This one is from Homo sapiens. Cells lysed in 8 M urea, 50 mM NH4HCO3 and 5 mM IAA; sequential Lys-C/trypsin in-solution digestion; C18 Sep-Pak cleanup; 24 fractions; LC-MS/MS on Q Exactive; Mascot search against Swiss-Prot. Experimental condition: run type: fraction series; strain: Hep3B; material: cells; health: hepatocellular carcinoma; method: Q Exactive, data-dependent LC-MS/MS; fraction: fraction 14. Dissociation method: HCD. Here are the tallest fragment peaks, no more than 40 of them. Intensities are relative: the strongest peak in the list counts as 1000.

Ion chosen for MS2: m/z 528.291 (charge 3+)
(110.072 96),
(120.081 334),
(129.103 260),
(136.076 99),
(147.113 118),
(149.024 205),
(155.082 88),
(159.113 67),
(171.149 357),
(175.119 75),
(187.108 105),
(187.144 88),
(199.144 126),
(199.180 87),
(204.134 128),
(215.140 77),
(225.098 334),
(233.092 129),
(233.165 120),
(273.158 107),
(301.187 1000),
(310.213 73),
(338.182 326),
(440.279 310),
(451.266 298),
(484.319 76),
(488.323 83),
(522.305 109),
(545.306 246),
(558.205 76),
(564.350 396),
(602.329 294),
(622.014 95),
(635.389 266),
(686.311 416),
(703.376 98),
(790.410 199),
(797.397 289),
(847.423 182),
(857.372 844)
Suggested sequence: SHLILATGSTGPFPGK
Reliability: 99%
Mods: none
Share of listed intensity explained: 56%
Precursor neutral mass: 1581.851 Da
Annotation: 147.113 = y1 | 204.134 = y2 | 301.187 = y3 | 545.306 = y5 | 273.158 = y5++ | 602.329 = y6 | 703.376 = y7 | 790.410 = y8 | 847.423 = y9 | 225.098 = b2 | 338.182 = b3 | 451.266 = b4 | 564.350 = b5 | 635.389 = b6 | 129.103 = y1-H2O | 187.108 = y2-NH3 | 155.082 = GP internal | 110.072 = Imm-H | 120.081 = Imm-F